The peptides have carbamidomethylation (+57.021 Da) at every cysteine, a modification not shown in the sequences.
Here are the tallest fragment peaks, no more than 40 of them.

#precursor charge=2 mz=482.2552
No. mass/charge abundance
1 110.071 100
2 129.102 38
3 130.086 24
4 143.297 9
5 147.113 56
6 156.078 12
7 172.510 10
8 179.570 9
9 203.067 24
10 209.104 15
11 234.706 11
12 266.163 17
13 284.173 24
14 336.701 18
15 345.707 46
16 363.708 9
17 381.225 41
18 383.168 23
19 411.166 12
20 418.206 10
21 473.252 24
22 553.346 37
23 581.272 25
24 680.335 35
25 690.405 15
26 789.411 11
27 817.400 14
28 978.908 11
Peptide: SDAHGIVHK
Reliability: 0.99
Modified residues: none
Formula: C41H66N14O13
Calculated monoisotopic mass: 962.4934 Da
Precursor error: +2.6 ppm
Matched intensity: 84%
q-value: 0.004
From protein: SAHS11 (RvY_02438-1, A0A1D1URS8)
Residues: 156-164
Neutral mass: 962.496 Da
Order not shown by the fragments: S1-D2, G5-I6
Annotation:
  110.071 H immonium
  129.102 y1-18
  130.086 y1-17
  147.113 y1
  203.067 b2
  209.104 int. AH
  266.163 y2-18
  284.173 y2
  345.707 y6(2+)
  381.225 y7(2+)
  383.168 a4
  411.166 b4
  473.252 p-18(2+)
  553.346 y5
  581.272 b6
  680.335 b7
  690.405 y6
  817.400 b8

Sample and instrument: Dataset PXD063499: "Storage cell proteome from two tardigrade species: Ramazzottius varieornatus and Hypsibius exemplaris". The study covers Ramazzottius varieornatus and Hypsibius exemplaris. Storage cells from 100 starved adults per replicate isolated in HBSS, filtered (35 µm), processed with iST kit (lysis, trypsin digestion); nanoLC C18 120 min gradient, Orbitrap Exploris 480 with FAIMS (CV -45/-60), DDA HCD. The sample: material: storage cells; treatment: starved 48 h. The digesting enzyme was trypsin. Fragmentation was carried out by HCD, with Orbitrap Exploris 480 as the instrument.